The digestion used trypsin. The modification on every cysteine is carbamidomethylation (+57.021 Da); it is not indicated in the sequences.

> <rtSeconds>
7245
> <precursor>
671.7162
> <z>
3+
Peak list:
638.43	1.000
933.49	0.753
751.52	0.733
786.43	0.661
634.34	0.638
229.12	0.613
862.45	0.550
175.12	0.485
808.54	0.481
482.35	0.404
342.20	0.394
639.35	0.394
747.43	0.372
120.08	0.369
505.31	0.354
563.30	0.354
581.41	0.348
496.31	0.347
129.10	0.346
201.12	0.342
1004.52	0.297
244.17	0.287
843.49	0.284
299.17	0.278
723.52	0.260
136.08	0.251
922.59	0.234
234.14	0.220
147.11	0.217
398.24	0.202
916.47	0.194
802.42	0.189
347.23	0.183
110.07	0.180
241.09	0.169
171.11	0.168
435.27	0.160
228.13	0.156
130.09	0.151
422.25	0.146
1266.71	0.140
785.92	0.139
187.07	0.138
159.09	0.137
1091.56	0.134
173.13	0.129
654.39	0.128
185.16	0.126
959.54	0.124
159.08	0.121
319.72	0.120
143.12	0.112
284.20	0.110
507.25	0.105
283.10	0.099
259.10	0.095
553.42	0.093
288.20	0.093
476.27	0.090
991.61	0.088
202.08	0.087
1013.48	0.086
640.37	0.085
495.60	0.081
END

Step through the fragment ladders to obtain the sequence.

The precursor ion (m/z 671.7162, charge 3+) has a neutral mass of 2012.127 Da.

The y ions, taken from the C-terminus, build up from water plus a proton (19.018):
y1 147.11: +128.09 = K
y2 234.14: +87.03 = S
y3 347.23: +113.09 = L/I
y4 476.27: +129.04 = E
y5 563.30: +87.03 = S
y6 634.34: +71.04 = A
y7 747.43: +113.09 = L/I
y8 862.45: +115.02 = D
y9 933.49: +71.04 = A
y10 1004.52: +71.03 = A
y11 1091.56: +87.04 = S
Subtract the last y ion from the whole peptide (MH+): 921.57 = a stretch of undetermined residues

Start at 1.007 (a proton) and follow the b series from the N-terminus:
b ion 482.35: +481.34 = a stretch of undetermined residues
b ion 581.41: +99.06 = V
b ion 638.43: +57.02 = G
b ion 751.52: +113.09 = L/I
b ion 808.54: +57.02 = G
b ion 922.59: +114.05 = N
b ion 1266.71: +344.12 = a stretch of undetermined residues

That gives [481.34 Da]VGLGNSAADLASELSK; these steps do not settle the rest. L stands for leucine or isoleucine, which have the same mass.

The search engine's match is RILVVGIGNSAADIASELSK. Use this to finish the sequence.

The gap of 481.34 is RILV, calculated 481.338.
Its calculated mass is 2012.127 Da, and the precursor gives 2012.127.

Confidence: 99%
Peak assignments: [(129.10, "y1-H2O"), (130.09, "y1-NH3"), (143.12, "internal GI-CO"), (147.11, "y1"), (159.08, "internal SA"), (171.11, "internal GI"), (173.13, "internal LS-CO"), (187.07, "internal AD"), (201.12, "internal LS"), (202.08, "internal NS"), (228.13, "internal GIG"), (229.12, "internal DI"), (234.14, "y2"), (241.09, "internal GNS-H2O"), (259.10, "internal GNS"), (319.72, "b6++"), (347.23, "y3"), (476.27, "y4"), (482.35, "b4"), (496.31, "b10-H2O++"), (505.31, "b10++"), (553.42, "a5"), (563.30, "y5"), (581.41, "b5"), (634.34, "y6"), (638.43, "b6"), (723.52, "a7"), (747.43, "y7"), (751.52, "b7"), (808.54, "b8"), (862.45, "y8"), (916.47, "y9-NH3"), (922.59, "b9"), (933.49, "y9"), (991.61, "b10-H2O"), (1004.52, "y10"), (1091.56, "y11"), (1266.71, "b13")]